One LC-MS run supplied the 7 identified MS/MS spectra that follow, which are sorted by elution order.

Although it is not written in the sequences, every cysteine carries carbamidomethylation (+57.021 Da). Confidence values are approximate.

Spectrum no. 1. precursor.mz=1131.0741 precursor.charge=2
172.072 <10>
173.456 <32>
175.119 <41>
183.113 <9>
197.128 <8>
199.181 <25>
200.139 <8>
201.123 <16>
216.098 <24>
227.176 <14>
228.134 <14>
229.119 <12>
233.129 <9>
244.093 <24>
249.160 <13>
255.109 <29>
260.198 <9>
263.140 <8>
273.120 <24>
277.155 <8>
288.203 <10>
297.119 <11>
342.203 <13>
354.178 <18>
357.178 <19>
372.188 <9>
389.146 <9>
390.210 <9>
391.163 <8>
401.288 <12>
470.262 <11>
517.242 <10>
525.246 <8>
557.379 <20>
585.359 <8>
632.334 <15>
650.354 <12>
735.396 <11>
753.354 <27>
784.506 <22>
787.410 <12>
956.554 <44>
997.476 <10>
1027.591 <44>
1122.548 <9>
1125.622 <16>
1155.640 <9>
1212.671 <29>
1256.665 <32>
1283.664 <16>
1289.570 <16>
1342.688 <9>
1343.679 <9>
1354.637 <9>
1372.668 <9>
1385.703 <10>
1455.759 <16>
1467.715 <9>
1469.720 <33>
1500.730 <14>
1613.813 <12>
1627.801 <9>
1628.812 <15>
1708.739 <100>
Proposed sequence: GNTVYILDEPTTGLHFQDIK
Confidence: confident
Elemental formula: C102H157N25O33
Monoisotopic mass: 2260.1376 Da
Precursor error: -1.7 ppm
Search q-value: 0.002
Protein's organism: Fusobacterium nucleatum
Assigned peaks:
172.072 <10> "b2"
173.456 <32> "?"
175.119 <41> "?"
183.113 <9> "?"
197.128 <8> "?"
199.181 <25> "?"
200.139 <8> "?"
201.123 <16> "?"
216.098 <24> "?"
227.176 <14> "?"
228.134 <14> "?"
229.119 <12> "?"
233.129 <9> "?"
244.093 <24> "?"
249.160 <13> "?"
255.109 <29> "b3-H2O"
260.198 <9> "y2"
263.140 <8> "?"
273.120 <24> "b3"
277.155 <8> "?"
288.203 <10> "?"
297.119 <11> "?"
342.203 <13> "int ILD"
354.178 <18> "b4-H2O"
357.178 <19> "int QDI"
372.188 <9> "b4"
389.146 <9> "?"
390.210 <9> "?"
391.163 <8> "int FQD"
401.288 <12> "?"
470.262 <11> "int PTTGL"
517.242 <10> "b5-H2O"
525.246 <8> "?"
557.379 <20> "?"
585.359 <8> "?"
632.334 <15> "y5-H2O"
650.354 <12> "y5"
735.396 <11> "?"
753.354 <27> "?"
784.506 <22> "?"
787.410 <12> "y6"
956.554 <44> "?"
997.476 <10> "?"
1027.591 <44> "?"
1122.548 <9> "precursor-NH3²⁺"
1125.622 <16> "?"
1155.640 <9> "?"
1212.671 <29> "?"
1256.665 <32> "y11"
1283.664 <16> "?"
1289.570 <16> "?"
1342.688 <9> "?"
1343.679 <9> "?"
1354.637 <9> "?"
1372.668 <9> "?"
1385.703 <10> "y12"
1455.759 <16> "?"
1467.715 <9> "?"
1469.720 <33> "?"
1500.730 <14> "y13"
1613.813 <12> "y14"
1627.801 <9> "?"
1628.812 <15> "?"
1708.739 <100> "?"

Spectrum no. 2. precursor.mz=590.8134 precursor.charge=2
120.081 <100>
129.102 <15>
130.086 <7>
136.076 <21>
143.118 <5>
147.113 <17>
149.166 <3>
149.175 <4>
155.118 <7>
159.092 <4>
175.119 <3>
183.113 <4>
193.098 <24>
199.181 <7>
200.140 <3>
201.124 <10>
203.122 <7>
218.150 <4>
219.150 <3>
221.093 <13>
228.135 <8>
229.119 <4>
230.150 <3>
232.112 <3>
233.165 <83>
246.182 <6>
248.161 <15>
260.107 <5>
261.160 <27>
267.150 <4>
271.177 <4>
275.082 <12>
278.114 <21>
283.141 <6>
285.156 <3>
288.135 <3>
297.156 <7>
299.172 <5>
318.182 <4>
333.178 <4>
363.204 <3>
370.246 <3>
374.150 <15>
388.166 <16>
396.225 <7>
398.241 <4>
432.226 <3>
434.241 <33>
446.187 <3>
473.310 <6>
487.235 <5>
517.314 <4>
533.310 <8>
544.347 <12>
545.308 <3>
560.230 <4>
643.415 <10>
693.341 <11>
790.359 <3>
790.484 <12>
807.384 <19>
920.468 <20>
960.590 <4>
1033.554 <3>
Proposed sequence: FLLNCVWTK
Confidence: confident
Elemental formula: C56H85N13O13S
Monoisotopic mass: 1179.6111 Da
Precursor error: +1.0 ppm
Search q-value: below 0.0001
Assigned peaks:
120.081 <100> "imm. F"
129.102 <15> "y1-H2O"
130.086 <7> "y1-NH3"
136.076 <21> "?"
143.118 <5> "?"
147.113 <17> "y1"
149.166 <3> "?"
149.175 <4> "?"
155.118 <7> "?"
159.092 <4> "imm. W"
175.119 <3> "?"
183.113 <4> "?"
193.098 <24> "?"
199.181 <7> "?"
200.140 <3> "int LN-CO"
201.124 <10> "?"
203.122 <7> "?"
218.150 <4> "?"
219.150 <3> "?"
221.093 <13> "?"
228.135 <8> "int LN"
229.119 <4> "?"
230.150 <3> "y2-H2O"
232.112 <3> "int CV-CO"
233.165 <83> "a2"
246.182 <6> "?"
248.161 <15> "y2"
260.107 <5> "int CV"
261.160 <27> "b2"
267.150 <4> "?"
271.177 <4> "?"
275.082 <12> "int NC"
278.114 <21> "?"
283.141 <6> "?"
285.156 <3> "?"
288.135 <3> "int WT"
297.156 <7> "?"
299.172 <5> "?"
318.182 <4> "?"
333.178 <4> "?"
363.204 <3> "?"
370.246 <3> "?"
374.150 <15> "int NCV"
388.166 <16> "int LNC"
396.225 <7> "?"
398.241 <4> "?"
432.226 <3> "?"
434.241 <33> "y3"
446.187 <3> "int CVW"
473.310 <6> "?"
487.235 <5> "int LNCV"
517.314 <4> "?"
533.310 <8> "y4"
544.347 <12> "?"
545.308 <3> "?"
560.230 <4> "int NCVW"
643.415 <10> "?"
693.341 <11> "y5"
790.359 <3> "y6-NH3"
790.484 <12> "?"
807.384 <19> "y6"
920.468 <20> "y7"
960.590 <4> "?"
1033.554 <3> "y8"

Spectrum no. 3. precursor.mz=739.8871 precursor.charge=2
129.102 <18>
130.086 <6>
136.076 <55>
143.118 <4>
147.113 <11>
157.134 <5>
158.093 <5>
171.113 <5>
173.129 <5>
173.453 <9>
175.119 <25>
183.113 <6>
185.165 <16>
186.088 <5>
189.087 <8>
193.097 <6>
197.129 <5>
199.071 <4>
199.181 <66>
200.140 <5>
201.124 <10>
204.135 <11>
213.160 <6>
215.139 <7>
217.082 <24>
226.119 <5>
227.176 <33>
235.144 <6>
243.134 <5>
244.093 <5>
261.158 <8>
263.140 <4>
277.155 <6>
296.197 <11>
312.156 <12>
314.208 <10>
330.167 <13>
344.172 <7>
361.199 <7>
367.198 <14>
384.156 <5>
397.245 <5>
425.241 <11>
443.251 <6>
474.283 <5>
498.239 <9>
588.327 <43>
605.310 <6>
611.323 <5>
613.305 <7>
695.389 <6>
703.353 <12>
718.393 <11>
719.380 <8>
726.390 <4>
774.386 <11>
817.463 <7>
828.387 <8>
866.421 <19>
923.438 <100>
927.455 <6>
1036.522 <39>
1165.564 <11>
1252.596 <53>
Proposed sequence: LLSEIGYDNLWR
Confidence: confident
Elemental formula: C68H103N17O20
Monoisotopic mass: 1477.7565 Da
Precursor error: +2.1 ppm
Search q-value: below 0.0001
Protein's organism: Fusobacterium nucleatum
Assigned peaks:
129.102 <18> "?"
130.086 <6> "?"
136.076 <55> "imm. Y"
143.118 <4> "int IG-CO"
147.113 <11> "?"
157.134 <5> "?"
158.093 <5> "y1-NH3"
171.113 <5> "int IG"
173.129 <5> "int LS-CO"
173.453 <9> "?"
175.119 <25> "y1"
183.113 <6> "int LS-H2O"
185.165 <16> "?"
186.088 <5> "?"
189.087 <8> "int SE-CO"
193.097 <6> "?"
197.129 <5> "?"
199.071 <4> "int SE-H2O"
199.181 <66> "a2"
200.140 <5> "?"
201.124 <10> "int LS"
204.135 <11> "?"
213.160 <6> "?"
215.139 <7> "int EI-CO"
217.082 <24> "int SE"
226.119 <5> "?"
227.176 <33> "b2"
235.144 <6> "?"
243.134 <5> "int EI"
244.093 <5> "?"
261.158 <8> "?"
263.140 <4> "?"
277.155 <6> "?"
296.197 <11> "b3-H2O"
312.156 <12> "int LSE-H2O"
314.208 <10> "b3"
330.167 <13> "int LSE"
344.172 <7> "y2-NH3"
361.199 <7> "y2"
367.198 <14> "?"
384.156 <5> "?"
397.245 <5> "?"
425.241 <11> "b4-H2O"
443.251 <6> "b4"
474.283 <5> "y3"
498.239 <9> "?"
588.327 <43> "y4"
605.310 <6> "?"
611.323 <5> "?"
613.305 <7> "?"
695.389 <6> "?"
703.353 <12> "y5"
718.393 <11> "?"
719.380 <8> "?"
726.390 <4> "?"
774.386 <11> "?"
817.463 <7> "?"
828.387 <8> "?"
866.421 <19> "y6"
923.438 <100> "y7"
927.455 <6> "?"
1036.522 <39> "y8"
1165.564 <11> "y9"
1252.596 <53> "y10"

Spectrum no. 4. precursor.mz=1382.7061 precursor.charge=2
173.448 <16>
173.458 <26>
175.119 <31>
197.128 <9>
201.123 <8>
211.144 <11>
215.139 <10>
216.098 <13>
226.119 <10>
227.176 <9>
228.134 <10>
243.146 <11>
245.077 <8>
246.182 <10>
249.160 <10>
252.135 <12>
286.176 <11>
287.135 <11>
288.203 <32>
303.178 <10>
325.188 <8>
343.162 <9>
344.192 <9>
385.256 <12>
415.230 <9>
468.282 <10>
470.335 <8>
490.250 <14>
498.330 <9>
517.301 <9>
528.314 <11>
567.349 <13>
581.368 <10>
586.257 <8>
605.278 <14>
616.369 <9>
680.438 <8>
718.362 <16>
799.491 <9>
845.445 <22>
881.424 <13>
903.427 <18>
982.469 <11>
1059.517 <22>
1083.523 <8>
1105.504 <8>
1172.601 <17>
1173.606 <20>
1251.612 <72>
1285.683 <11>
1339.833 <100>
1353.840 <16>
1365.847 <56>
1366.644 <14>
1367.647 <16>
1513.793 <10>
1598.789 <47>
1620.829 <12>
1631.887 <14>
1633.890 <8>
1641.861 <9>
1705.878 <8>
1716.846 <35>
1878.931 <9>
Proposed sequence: KNTALMEDGVILIDPATTYIDDEVK
Confidence: confident
Elemental formula: C121H198N28O43S
Monoisotopic mass: 2763.3888 Da
Precursor error: +3.2 ppm
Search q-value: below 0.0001
Protein's organism: Fusobacterium nucleatum
Assigned peaks:
173.448 <16> "?"
173.458 <26> "?"
175.119 <31> "?"
197.128 <9> "?"
201.123 <8> "?"
211.144 <11> "?"
215.139 <10> "?"
216.098 <13> "?"
226.119 <10> "b2-NH3"
227.176 <9> "?"
228.134 <10> "?"
243.146 <11> "b2"
245.077 <8> "?"
246.182 <10> "y2"
249.160 <10> "?"
252.135 <12> "?"
286.176 <11> "int TAL"
287.135 <11> "int NTA"
288.203 <32> "?"
303.178 <10> "?"
325.188 <8> "?"
343.162 <9> "?"
344.192 <9> "b3"
385.256 <12> "?"
415.230 <9> "b4"
468.282 <10> "?"
470.335 <8> "?"
490.250 <14> "y4"
498.330 <9> "?"
517.301 <9> "?"
528.314 <11> "b5"
567.349 <13> "?"
581.368 <10> "?"
586.257 <8> "?"
605.278 <14> "y5"
616.369 <9> "?"
680.438 <8> "?"
718.362 <16> "y6"
799.491 <9> "?"
845.445 <22> "?"
881.424 <13> "y7"
903.427 <18> "b8"
982.469 <11> "y8"
1059.517 <22> "b10"
1083.523 <8> "y9"
1105.504 <8> "?"
1172.601 <17> "b11"
1173.606 <20> "b11+i"
1251.612 <72> "y11"
1285.683 <11> "b12"
1339.833 <100> "?"
1353.840 <16> "?"
1365.847 <56> "?"
1366.644 <14> "y12"
1367.647 <16> "y12+i"
1513.793 <10> "b14"
1598.789 <47> "?"
1620.829 <12> "?"
1631.887 <14> "?"
1633.890 <8> "?"
1641.861 <9> "?"
1705.878 <8> "y15"
1716.846 <35> "?"
1878.931 <9> "?"

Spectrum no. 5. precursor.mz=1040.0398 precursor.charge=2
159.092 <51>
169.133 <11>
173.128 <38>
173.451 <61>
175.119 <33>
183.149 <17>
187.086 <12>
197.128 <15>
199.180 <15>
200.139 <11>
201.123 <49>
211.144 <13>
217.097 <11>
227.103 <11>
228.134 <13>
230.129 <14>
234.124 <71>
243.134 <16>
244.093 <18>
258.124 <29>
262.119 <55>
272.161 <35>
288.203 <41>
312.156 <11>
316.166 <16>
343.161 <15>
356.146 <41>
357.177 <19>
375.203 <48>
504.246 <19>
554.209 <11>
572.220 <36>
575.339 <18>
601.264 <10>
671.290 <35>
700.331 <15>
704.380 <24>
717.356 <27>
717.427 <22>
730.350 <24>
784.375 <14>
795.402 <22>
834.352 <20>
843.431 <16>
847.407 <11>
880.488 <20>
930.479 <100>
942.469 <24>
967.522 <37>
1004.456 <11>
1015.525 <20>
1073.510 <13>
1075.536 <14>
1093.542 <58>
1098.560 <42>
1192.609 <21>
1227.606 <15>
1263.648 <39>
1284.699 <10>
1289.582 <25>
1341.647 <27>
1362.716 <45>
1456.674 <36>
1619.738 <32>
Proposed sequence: NFIENVVAVYPEESEVLK
Confidence: confident
Elemental formula: C95H147N21O31
Monoisotopic mass: 2078.0572 Da
Precursor error: +3.8 ppm
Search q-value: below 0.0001
Protein's organism: Fusobacterium nucleatum
Assigned peaks:
159.092 <51> "?"
169.133 <11> "?"
173.128 <38> "?"
173.451 <61> "?"
175.119 <33> "?"
183.149 <17> "?"
187.086 <12> "?"
197.128 <15> "?"
199.180 <15> "?"
200.139 <11> "?"
201.123 <49> "?"
211.144 <13> "?"
217.097 <11> "?"
227.103 <11> "?"
228.134 <13> "?"
230.129 <14> "?"
234.124 <71> "a2"
243.134 <16> "?"
244.093 <18> "?"
258.124 <29> "?"
262.119 <55> "b2"
272.161 <35> "?"
288.203 <41> "?"
312.156 <11> "?"
316.166 <16> "?"
343.161 <15> "int ENV"
356.146 <41> "int PEE"
357.177 <19> "int IEN"
375.203 <48> "b3"
504.246 <19> "b4"
554.209 <11> "?"
572.220 <36> "int PEESE"
575.339 <18> "y5"
601.264 <10> "b5-NH3"
671.290 <35> "int PEESEV"
700.331 <15> "b6-NH3"
704.380 <24> "y6"
717.356 <27> "b6"
717.427 <22> "?"
730.350 <24> "?"
784.375 <14> "?"
795.402 <22> "?"
834.352 <20> "?"
843.431 <16> "?"
847.407 <11> "?"
880.488 <20> "?"
930.479 <100> "y8"
942.469 <24> "?"
967.522 <37> "?"
1004.456 <11> "?"
1015.525 <20> "?"
1073.510 <13> "?"
1075.536 <14> "y9-H2O"
1093.542 <58> "y9"
1098.560 <42> "?"
1192.609 <21> "y10"
1227.606 <15> "?"
1263.648 <39> "y11"
1284.699 <10> "?"
1289.582 <25> "?"
1341.647 <27> "?"
1362.716 <45> "y12"
1456.674 <36> "?"
1619.738 <32> "?"

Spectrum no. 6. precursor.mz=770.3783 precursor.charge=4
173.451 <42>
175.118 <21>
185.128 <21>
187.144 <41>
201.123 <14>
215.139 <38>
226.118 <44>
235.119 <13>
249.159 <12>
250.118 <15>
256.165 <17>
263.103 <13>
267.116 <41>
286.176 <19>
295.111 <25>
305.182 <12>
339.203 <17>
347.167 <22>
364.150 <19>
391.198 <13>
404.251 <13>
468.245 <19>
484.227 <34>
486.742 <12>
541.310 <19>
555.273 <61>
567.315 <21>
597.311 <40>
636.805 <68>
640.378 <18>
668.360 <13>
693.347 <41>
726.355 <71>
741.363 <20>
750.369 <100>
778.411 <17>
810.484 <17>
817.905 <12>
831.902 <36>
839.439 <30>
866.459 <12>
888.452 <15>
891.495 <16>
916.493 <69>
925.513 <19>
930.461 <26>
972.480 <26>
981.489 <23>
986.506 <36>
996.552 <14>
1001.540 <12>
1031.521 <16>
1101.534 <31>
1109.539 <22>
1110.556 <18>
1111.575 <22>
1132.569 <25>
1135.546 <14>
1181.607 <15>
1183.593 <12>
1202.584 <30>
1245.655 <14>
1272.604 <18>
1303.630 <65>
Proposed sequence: HPERPYTLDYINYITTDFIELHGDR
Confidence: confident
Elemental formula: C140H204N36O43
Monoisotopic mass: 3077.4883 Da
Precursor error: -1.4 ppm
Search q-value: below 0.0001
Protein's organism: Fusobacterium nucleatum
Assigned peaks:
173.451 <42> "?"
175.118 <21> "y1"
185.128 <21> "?"
187.144 <41> "int TL-CO"
201.123 <14> "?"
215.139 <38> "int TL"
226.118 <44> "?"
235.119 <13> "b2"
249.159 <12> "?"
250.118 <15> "?"
256.165 <17> "?"
263.103 <13> "int DF"
267.116 <41> "?"
286.176 <19> "?"
295.111 <25> "?"
305.182 <12> "?"
339.203 <17> "?"
347.167 <22> "y3"
364.150 <19> "int TDF"
391.198 <13> "int YIN"
404.251 <13> "?"
468.245 <19> "?"
484.227 <34> "y4"
486.742 <12> "?"
541.310 <19> "?"
555.273 <61> "b9²⁺"
567.315 <21> "?"
597.311 <40> "y5"
636.805 <68> "b10²⁺"
640.378 <18> "?"
668.360 <13> "?"
693.347 <41> "b11²⁺"
726.355 <71> "y6"
741.363 <20> "b12-H2O²⁺"
750.369 <100> "b12²⁺"
778.411 <17> "?"
810.484 <17> "?"
817.905 <12> "?"
831.902 <36> "b13²⁺"
839.439 <30> "y7"
866.459 <12> "?"
888.452 <15> "?"
891.495 <16> "?"
916.493 <69> "?"
925.513 <19> "?"
930.461 <26> "b23³⁺"
972.480 <26> "?"
981.489 <23> "?"
986.506 <36> "y8"
996.552 <14> "?"
1001.540 <12> "?"
1031.521 <16> "?"
1101.534 <31> "y9"
1109.539 <22> "b9"
1110.556 <18> "?"
1111.575 <22> "?"
1132.569 <25> "?"
1135.546 <14> "?"
1181.607 <15> "?"
1183.593 <12> "?"
1202.584 <30> "y10"
1245.655 <14> "?"
1272.604 <18> "b10"
1303.630 <65> "y11"

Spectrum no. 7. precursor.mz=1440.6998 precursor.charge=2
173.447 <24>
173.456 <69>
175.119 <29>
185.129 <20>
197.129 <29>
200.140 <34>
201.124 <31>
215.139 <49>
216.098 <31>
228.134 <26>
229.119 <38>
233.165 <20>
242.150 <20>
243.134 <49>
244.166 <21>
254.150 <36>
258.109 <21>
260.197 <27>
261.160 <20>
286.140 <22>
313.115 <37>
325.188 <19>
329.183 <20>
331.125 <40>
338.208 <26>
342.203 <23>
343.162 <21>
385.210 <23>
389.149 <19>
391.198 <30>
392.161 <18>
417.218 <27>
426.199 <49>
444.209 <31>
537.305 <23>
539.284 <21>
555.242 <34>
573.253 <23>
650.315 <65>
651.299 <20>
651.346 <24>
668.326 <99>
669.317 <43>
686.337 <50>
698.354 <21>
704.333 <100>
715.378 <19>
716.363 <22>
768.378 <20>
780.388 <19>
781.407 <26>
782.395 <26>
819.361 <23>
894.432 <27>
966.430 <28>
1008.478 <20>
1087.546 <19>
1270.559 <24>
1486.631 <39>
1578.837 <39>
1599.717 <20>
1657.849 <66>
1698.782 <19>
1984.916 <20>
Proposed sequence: NLYGTLAMPIYQTSTFIFDSAEQGGR
Confidence: probable
Elemental formula: C129H194N32O41S
Monoisotopic mass: 2879.3800 Da
Precursor error: +1.8 ppm
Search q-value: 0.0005
Protein's organism: Fusobacterium nucleatum
Assigned peaks:
173.447 <24> "?"
173.456 <69> "?"
175.119 <29> "y1"
185.129 <20> "?"
197.129 <29> "?"
200.140 <34> "a2"
201.124 <31> "?"
215.139 <49> "?"
216.098 <31> "?"
228.134 <26> "b2"
229.119 <38> "?"
233.165 <20> "?"
242.150 <20> "?"
243.134 <49> "?"
244.166 <21> "?"
254.150 <36> "?"
258.109 <21> "?"
260.197 <27> "?"
261.160 <20> "?"
286.140 <22> "?"
313.115 <37> "?"
325.188 <19> "?"
329.183 <20> "?"
331.125 <40> "?"
338.208 <26> "?"
342.203 <23> "?"
343.162 <21> "?"
385.210 <23> "?"
389.149 <19> "?"
391.198 <30> "b3"
392.161 <18> "?"
417.218 <27> "y4"
426.199 <49> "?"
444.209 <31> "?"
537.305 <23> "?"
539.284 <21> "?"
555.242 <34> "?"
573.253 <23> "?"
650.315 <65> "?"
651.299 <20> "?"
651.346 <24> "?"
668.326 <99> "?"
669.317 <43> "?"
686.337 <50> "?"
698.354 <21> "?"
704.333 <100> "y7"
715.378 <19> "b7-H2O"
716.363 <22> "b7-NH3"
768.378 <20> "?"
780.388 <19> "?"
781.407 <26> "?"
782.395 <26> "?"
819.361 <23> "y8"
894.432 <27> "?"
966.430 <28> "y9"
1008.478 <20> "?"
1087.546 <19> "?"
1270.559 <24> "?"
1486.631 <39> "?"
1578.837 <39> "?"
1599.717 <20> "?"
1657.849 <66> "?"
1698.782 <19> "?"
1984.916 <20> "?"

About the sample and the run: Organism of origin: Fusobacterium nucleatum subsp. nucleatum ATCC 23726. Conditions of this sample: strain: ATCC 23726; material: cells; genome: NZ_CP028109.1. The proteins had been digested by trypsin. The instrument in this experiment was Orbitrap Fusion; ions were fragmented by HCD.